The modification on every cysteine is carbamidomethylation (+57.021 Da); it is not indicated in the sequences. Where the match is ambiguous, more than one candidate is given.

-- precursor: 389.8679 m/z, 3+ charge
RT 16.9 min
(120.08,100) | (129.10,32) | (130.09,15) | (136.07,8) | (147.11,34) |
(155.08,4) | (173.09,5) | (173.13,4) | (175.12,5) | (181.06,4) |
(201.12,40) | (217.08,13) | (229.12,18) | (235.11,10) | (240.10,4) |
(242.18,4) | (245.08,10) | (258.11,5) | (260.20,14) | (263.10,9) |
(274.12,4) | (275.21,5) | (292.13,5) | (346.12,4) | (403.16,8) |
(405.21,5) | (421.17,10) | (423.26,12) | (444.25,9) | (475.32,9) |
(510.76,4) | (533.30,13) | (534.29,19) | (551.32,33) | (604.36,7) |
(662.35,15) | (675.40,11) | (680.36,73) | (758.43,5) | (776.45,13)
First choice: FDETAESLKK
Probability: 99%
Mods: none; Chemical formula: C51H82N12O19; Precursor mass error: -0.0 ppm; Explained intensity: 44%; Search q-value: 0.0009; From protein: Protein ctg-1 (ctg-1, O17907); Organism: Caenorhabditis elegans
Identified fragments:
(120.08,100) imm. F | (129.10,32) y1-H2O | (130.09,15) y1-NH3 | (136.07,8) ? | (147.11,34) y1 |
(155.08,4) ? | (173.09,5) ? | (173.13,4) ? | (175.12,5) ? | (181.06,4) ? |
(201.12,40) ? | (217.08,13) ? | (229.12,18) ? | (235.11,10) a2 | (240.10,4) ? |
(242.18,4) ? | (245.08,10) ? | (258.11,5) ? | (260.20,14) ? | (263.10,9) b2 |
(274.12,4) ? | (275.21,5) y2 | (292.13,5) ? | (346.12,4) internal-DET | (403.16,8) ? |
(405.21,5) ? | (421.17,10) ? | (423.26,12) ? | (444.25,9) y8-H2O++ | (475.32,9) y4 |
(510.76,4) y9++ | (533.30,13) ? | (534.29,19) ? | (551.32,33) ? | (604.36,7) y5 |
(662.35,15) ? | (675.40,11) y6 | (680.36,73) ? | (758.43,5) y7-H2O | (776.45,13) y7

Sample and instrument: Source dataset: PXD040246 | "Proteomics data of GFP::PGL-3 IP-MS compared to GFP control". Source species: Caenorhabditis elegans. Conditions of this sample: material: embryos; treatment: heat stress (26 °C); extract: GFP-Trap immunoprecipitation. Proteins were cut into peptides with trypsin. Mass spectrometer Orbitrap Exploris 480, fragmentation HCD.